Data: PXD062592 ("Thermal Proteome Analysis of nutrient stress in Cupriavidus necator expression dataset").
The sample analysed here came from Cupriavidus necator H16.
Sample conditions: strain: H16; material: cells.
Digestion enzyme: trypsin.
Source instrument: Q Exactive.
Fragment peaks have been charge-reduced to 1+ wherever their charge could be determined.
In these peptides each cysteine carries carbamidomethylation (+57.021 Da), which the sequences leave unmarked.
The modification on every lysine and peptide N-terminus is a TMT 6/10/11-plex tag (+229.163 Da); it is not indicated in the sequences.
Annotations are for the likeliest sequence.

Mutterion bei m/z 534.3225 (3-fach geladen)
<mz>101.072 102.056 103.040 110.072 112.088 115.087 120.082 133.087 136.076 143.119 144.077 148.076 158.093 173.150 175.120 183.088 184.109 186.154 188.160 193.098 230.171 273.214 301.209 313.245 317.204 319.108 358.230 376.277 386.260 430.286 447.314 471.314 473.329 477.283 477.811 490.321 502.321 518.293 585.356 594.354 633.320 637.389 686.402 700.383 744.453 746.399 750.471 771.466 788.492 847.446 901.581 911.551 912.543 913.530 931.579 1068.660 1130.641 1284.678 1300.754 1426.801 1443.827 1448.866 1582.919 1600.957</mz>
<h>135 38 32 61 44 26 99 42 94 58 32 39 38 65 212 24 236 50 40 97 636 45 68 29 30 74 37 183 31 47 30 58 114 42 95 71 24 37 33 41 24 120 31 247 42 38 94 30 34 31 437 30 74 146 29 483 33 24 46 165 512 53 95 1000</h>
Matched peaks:
y_1	175.12
y_5	788.49
y_6	901.58
y_8	1130.64
y_10	1300.75
b_1	301.21
b_2	358.23
b_3	471.31
b_4	585.36
b_5	700.38
y_1-NH3	158.09
y_5-NH3	771.47
a_1	273.21
prec	1600.96
imm Q	101.07
imm R-NH3	112.09
intact tag	230.17
Possible peptides:
#1 AGLNDLGQAKR (0.99)
Modified residues: only the fixed ones
Formula: C63[13C]8H123N19[15N]2O20
Calculated mass: 1599.9462 Da
Precursor mass error: -0.4 ppm
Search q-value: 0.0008
Protein: Chaperonin GroEL (groEL, Q0KDR7)
Observed mass: 1599.946 Da